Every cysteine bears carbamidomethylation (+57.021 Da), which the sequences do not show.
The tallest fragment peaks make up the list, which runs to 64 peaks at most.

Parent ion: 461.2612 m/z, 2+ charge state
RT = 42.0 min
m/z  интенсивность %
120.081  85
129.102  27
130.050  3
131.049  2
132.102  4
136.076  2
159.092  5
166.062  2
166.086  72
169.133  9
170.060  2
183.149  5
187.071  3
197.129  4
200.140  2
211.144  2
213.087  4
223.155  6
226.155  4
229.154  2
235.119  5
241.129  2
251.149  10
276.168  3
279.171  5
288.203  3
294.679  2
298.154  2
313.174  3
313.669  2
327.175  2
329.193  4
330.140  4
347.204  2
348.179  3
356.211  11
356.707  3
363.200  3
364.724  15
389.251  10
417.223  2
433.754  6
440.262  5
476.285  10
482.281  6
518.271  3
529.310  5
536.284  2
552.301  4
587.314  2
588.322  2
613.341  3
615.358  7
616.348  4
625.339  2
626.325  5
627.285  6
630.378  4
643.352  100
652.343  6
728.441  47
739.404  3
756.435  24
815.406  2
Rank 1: ATRLSNIF
Estimated confidence: 70%
Could also be: ATRISNIF (prob. 30%)
The sequence fits with Ile and with Leu.
Precursor neutral mass: 920.508 Da
Matched peaks for the leading candidate: 120.081 imm(F) | 166.086 y(1) | 279.171 y(2) | 313.174 b(6)-H2O++ | 313.669 b(6)-NH3++ | 329.193 b(3) | 529.310 b(5) | 615.358 a(6) | 625.339 b(6)-H2O | 626.325 b(6)-NH3 | 643.352 b(6) | 728.441 a(7) | 739.404 b(7)-NH3 | 756.435 b(7)

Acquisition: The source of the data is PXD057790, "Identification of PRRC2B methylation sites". Species: Homo sapiens. Recorded for this sample: strain: HEK 293T; extract: chymotrypsin digest. Enzyme: chymotrypsin. Recorded with HCD fragmentation (instrument: Q Exactive).